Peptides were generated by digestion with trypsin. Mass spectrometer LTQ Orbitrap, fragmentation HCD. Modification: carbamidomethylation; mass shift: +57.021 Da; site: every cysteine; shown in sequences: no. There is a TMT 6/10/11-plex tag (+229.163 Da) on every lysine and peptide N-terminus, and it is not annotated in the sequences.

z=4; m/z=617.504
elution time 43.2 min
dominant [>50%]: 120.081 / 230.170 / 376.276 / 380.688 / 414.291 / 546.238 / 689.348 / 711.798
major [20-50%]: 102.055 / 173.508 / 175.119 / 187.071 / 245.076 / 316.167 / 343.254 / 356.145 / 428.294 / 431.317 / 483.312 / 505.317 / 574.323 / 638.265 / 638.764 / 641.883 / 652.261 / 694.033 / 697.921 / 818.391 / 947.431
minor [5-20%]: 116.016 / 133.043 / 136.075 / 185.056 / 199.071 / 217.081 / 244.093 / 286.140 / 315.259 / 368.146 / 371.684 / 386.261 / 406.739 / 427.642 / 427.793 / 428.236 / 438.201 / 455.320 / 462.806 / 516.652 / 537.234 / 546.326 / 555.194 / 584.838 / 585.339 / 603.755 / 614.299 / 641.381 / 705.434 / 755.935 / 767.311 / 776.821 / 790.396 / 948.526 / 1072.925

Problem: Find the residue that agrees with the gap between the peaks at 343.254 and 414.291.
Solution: Gap of 71.037 observed, consistent with residue mass 71.037 for alanine (A).

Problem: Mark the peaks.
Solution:
102.06  Imm-E
120.08  Imm-F
133.04  Imm-C(cam)
175.12  y1
187.07  int. EG
199.07  int. SE-H2O
217.08  int. SE
230.17  intact tag
244.09  int. GEG
245.08  int. DE
315.26  a1
316.17  y6 2+
343.25  b1
371.68  y7-H2O 2+
380.69  y7 2+
414.29  b2
428.24  y4-NH3
438.20  y8 2+
537.23  y10-H2O 2+
546.24  y10 2+
546.33  a3
574.32  b3
603.76  y11 2+
614.30  y6-NH3
638.27  y12-H3PO4 2+
638.76  y12-H3PO4 2+ 13C
689.35  b4
711.80  y13-H3PO4 2+
790.40  a5
818.39  b5
947.43  b6

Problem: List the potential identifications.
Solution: {"IACDEEFS[+79.9663]DSEDEGEGGRR": 0.90, "IACDEEFSDS[+79.9663]EDEGEGGRR": 0.10}
Localization is not certain.

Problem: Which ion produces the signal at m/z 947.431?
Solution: Peak at m/z 947.431, assigned b6: the first 6 residues (IACDEE), charge 1+.